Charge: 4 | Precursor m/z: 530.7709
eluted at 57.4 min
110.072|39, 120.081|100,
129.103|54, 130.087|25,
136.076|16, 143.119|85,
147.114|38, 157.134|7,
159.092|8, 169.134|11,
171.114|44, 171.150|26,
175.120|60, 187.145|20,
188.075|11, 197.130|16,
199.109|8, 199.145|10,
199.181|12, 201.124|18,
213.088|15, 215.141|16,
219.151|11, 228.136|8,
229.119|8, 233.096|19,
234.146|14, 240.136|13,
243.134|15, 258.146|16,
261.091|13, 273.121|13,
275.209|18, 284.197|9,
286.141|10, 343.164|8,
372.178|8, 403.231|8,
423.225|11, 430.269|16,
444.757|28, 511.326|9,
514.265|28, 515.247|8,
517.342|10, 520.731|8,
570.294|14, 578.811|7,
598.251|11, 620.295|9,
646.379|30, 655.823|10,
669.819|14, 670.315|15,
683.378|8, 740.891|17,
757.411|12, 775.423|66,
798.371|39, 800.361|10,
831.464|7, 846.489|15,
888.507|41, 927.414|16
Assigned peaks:
  147.114 y1 +K
  423.225 y3 +FE
  570.294 y4 +F
  683.378 y5 +L
  520.731 b8 2+
  669.819 b11 2+ +LQG
  129.103 y1-H2O
  130.087 y1-NH3
  258.146 y2-H2O
  219.151 a2
  110.072 Imm-H
  120.081 Imm-F
  670.315 b11 2+ 13C
Suggested sequence: VFQHEFDHLQGVLFFEK
Conf.: strong, 90%
Mods: none | Calculated mass: 2119.0527 Da | Intensity explained: 27% | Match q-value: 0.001 | Measured neutral mass: 2119.054 Da | Order not fixed by the main ion series: V1-H8, L9-G11, F15-E16

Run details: enzyme=trypsin. Fragment ions were generated by HCD.